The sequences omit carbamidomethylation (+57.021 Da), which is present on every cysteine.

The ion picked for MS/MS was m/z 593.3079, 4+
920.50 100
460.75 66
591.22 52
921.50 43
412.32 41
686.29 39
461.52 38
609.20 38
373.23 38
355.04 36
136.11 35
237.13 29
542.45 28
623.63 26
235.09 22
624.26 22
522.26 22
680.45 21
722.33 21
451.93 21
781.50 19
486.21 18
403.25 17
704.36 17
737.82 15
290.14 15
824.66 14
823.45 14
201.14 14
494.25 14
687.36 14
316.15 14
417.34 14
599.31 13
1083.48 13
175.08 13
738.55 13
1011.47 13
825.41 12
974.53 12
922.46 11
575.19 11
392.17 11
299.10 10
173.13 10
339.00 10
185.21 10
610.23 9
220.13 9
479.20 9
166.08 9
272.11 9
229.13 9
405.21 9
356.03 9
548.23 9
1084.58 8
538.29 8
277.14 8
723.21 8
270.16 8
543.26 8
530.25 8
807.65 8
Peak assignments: 175.08 [y1]; 373.23 [y3]; 486.21 [y4]; 599.31 [y5]; 686.29 [y6]; 823.45 [y7]; 412.32 [y7++]; 920.50 [y8]; 460.75 [y8++]; 1083.48 [y9]; 542.45 [y9++]; 624.26 [y10++]; 680.45 [y11++]; 737.82 [y12++]; 781.50 [y13++]; 825.41 [y14++]; 237.13 [b2]; 522.26 [b5]; 609.20 [b6]; 722.33 [b7]; 405.21 [b8++]; 1011.47 [b10]; 704.36 [b7-H2O]; 494.25 [a5]; 591.22 [b6-H2O or b16+++]; 136.11 [imm. Y]; 610.23 [b6 isotope]; 687.36 [y6 isotope]; 723.21 [b7 isotope]; 921.50 [y8 isotope]; 1084.58 [y9 isotope]
Likeliest peptide: VHN(deam)GISLSSDLYYPHSIIPTR [0.99]
Modified residues: deamidation on N3; Formula: C107H164N28O33; Precursor mass error: +0.4 ppm; Matched intensity: 65%; Backbone bonds with an ion: 16 of 20; Measured neutral mass: 2369.202 Da; Stretches of unproven order: V1-H2, N3-I5, P19-T20

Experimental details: Sampled organism(s): Plasmodium berghei anka. Experimental condition: strain: ANKA. Fragment masses are of low resolution, good to about 0.5 m/z.